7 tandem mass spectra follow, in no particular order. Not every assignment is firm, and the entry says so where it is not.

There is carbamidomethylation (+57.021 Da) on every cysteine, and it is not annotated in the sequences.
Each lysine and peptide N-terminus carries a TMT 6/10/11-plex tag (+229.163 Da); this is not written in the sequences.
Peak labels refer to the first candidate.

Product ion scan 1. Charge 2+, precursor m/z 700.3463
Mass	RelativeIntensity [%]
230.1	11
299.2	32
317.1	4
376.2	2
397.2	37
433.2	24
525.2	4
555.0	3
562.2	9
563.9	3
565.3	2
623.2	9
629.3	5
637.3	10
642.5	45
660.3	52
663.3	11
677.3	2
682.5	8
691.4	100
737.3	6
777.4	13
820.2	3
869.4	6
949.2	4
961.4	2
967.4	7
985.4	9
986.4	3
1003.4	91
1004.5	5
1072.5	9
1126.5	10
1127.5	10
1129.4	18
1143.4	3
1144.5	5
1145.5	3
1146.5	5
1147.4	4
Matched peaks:
376.2 → y1+
433.2 → y2+
562.2 → y3+
663.3 → y4+
777.4 → y5+
1003.4 → y7+
397.2 → b1+
623.2 → b3+
737.3 → b4+
967.4 → b6+
985.4 → y7-H2O+
525.2 → b3-H3PO4+
820.2 → b5-H2O+
869.4 → b6-H3PO4+
949.2 → b6-H2O+
691.4 → precursor-H2O++
1004.5 → y7+ isotope
Matches:
1. S[+79.9663]PENTEGK (almost certain)

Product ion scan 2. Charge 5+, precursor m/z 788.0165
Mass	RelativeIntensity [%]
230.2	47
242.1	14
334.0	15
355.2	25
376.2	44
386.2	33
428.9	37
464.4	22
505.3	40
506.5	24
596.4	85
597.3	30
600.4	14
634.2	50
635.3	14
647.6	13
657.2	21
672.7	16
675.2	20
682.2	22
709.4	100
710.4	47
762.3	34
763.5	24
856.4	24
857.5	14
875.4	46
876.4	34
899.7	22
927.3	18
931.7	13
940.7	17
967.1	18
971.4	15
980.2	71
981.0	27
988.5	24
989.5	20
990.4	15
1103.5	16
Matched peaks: nothing assigned
Matches: unassigned

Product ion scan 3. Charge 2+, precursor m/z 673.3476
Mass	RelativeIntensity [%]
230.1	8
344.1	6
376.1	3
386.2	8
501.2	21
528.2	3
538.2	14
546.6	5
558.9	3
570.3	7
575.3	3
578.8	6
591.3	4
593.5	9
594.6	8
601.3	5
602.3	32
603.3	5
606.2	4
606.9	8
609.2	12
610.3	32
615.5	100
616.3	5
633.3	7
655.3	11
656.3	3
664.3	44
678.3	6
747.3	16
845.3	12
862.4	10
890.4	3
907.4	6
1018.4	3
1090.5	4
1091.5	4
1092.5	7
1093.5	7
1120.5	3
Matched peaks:
376.1 → y1+
591.3 → y4+
678.3 → y5+
845.3 → y6+
386.2 → b1+
501.2 → b2+
747.3 → y6-H3PO4+
862.4 → y7-H3PO4+
570.3 → b3-H3PO4+
664.3 → precursor-H2O++
Matches:
1. RDS[+79.9663]SGGTK (highly likely)
2. RDSS[+79.9663]GGTK (less likely)

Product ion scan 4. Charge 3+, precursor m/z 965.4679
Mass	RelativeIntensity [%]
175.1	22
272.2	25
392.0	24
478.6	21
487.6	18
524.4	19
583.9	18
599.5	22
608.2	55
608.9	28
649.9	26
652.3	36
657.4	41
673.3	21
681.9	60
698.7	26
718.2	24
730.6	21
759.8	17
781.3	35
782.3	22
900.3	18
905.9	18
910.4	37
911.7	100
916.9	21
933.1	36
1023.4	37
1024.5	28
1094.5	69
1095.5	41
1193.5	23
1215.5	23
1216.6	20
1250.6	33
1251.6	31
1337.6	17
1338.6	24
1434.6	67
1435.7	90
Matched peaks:
175.1 → y1+
524.4 → y4+
652.3 → y6+
781.3 → y7+
910.4 → y8+
1023.4 → y9+
1094.5 → y10+
1193.5 → y11+
1250.6 → y12+
1337.6 → y13+
1434.6 → y14+
718.2 → y14++
657.4 → b9++
1215.5 → b9-H3PO4+
608.2 → b9-H3PO4++
681.9 → b10-H3PO4++
730.6 → b10++ or b11-H3PO4++
933.1 → precursor-H3PO4+++
782.3 → y7+ isotope
1024.5 → y9+ isotope
1095.5 → y10+ isotope
1216.6 → b9-H3PO4+ isotope
1251.6 → y12+ isotope
Matches:
1. RQESSSS[+79.9663]LEM[+15.9949]PSGVALEEGAHVLR (less likely)
2. RQESSS[+79.9663]SLEM[+15.9949]PSGVALEEGAHVLR (less likely)
3. RQES[+79.9663]SSSLEM[+15.9949]PSGVALEEGAHVLR (less likely)
4. RQESS[+79.9663]SSLEM[+15.9949]PSGVALEEGAHVLR (less likely)

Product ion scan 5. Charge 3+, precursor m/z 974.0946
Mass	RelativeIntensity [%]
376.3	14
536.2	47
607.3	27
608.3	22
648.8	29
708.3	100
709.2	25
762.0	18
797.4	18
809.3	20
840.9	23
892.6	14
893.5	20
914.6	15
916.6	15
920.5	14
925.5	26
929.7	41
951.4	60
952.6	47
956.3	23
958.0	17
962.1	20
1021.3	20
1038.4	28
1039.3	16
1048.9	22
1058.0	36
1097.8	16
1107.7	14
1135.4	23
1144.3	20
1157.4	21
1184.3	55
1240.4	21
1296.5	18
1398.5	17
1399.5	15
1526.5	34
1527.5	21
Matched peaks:
376.3 → y1+
536.2 → y2+
607.3 → y3+
708.3 → y4+
1135.4 → y7+
762.0 → y11++
797.4 → y12++
840.9 → y13++
809.3 → b6+
951.4 → b8+
1038.4 → b9+
1240.4 → b11+
1398.5 → b13+
1526.5 → b14+
893.5 → b17++
1157.4 → b21++
1296.5 → y10-H3PO4+
648.8 → y10-H3PO4++
958.0 → b18-H2O++
1058.0 → b20-H3PO4++
1097.8 → b20-H2O++
1144.3 → b22-H3PO4++
1021.3 → y17++ or b9-NH3+
709.2 → y4+ isotope
1039.3 → b9+ isotope
1399.5 → b13+ isotope
1527.5 → b14+ isotope
Matches:
1. GGSYSQAASSDSAQGSDM[+15.9949]S[+79.9663]LTACK (more likely than not)
2. GGSYSQAASSDSAQGS[+79.9663]DM[+15.9949]SLTACK (less likely)

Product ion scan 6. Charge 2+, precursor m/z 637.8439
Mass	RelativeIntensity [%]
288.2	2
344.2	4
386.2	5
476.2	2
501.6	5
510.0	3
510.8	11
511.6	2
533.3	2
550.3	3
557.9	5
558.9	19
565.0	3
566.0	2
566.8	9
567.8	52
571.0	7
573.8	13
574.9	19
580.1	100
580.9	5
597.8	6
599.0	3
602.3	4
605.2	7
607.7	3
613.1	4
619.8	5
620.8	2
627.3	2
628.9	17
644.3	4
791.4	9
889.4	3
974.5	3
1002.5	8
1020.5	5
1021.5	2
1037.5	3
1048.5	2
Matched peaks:
288.2 → y2+
476.2 → y4+
386.2 → b1+
533.3 → b2+
644.3 → y6-H3PO4+
791.4 → y7-H3PO4+
602.3 → b3-H3PO4+
1002.5 → b7-H3PO4+
628.9 → precursor-H2O++
Matches:
1. RFS[+79.9663]VSTLR (highly likely)
2. RFSVS[+79.9663]TLR (less likely)

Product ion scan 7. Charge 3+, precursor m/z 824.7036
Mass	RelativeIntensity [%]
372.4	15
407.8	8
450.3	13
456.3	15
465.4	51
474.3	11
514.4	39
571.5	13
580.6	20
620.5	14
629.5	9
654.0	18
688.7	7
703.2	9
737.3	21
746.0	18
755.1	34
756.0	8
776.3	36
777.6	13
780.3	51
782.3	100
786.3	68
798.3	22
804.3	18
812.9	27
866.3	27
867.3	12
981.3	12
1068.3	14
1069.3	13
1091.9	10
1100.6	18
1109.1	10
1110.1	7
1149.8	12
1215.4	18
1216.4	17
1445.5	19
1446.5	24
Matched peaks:
737.3 → y6+
866.3 → y7+
981.3 → y8+
1068.3 → y9+
1215.4 → y10+
1445.5 → y12+
514.4 → b5++
629.5 → b7++
703.2 → b8++
804.3 → b10++
1149.8 → b16++
372.4 → b3-H3PO4++
407.8 → b4-H3PO4++
465.4 → b5-H3PO4++
580.6 → b7-H3PO4++
654.0 → b8-H3PO4++
755.1 → b10-H3PO4++
1100.6 → b16-H3PO4++
867.3 → y7+ isotope
1216.4 → y10+ isotope
Matches:
1. KSS[+79.9663]ADTEFSDECTTAER (about even)
2. KS[+79.9663]SADTEFSDECTTAER (about even)

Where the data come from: The sample material stems from Homo sapiens. Measurements were performed with Orbitrap Fusion as the instrument. Expect fragment mass errors of up to 0.5 m/z.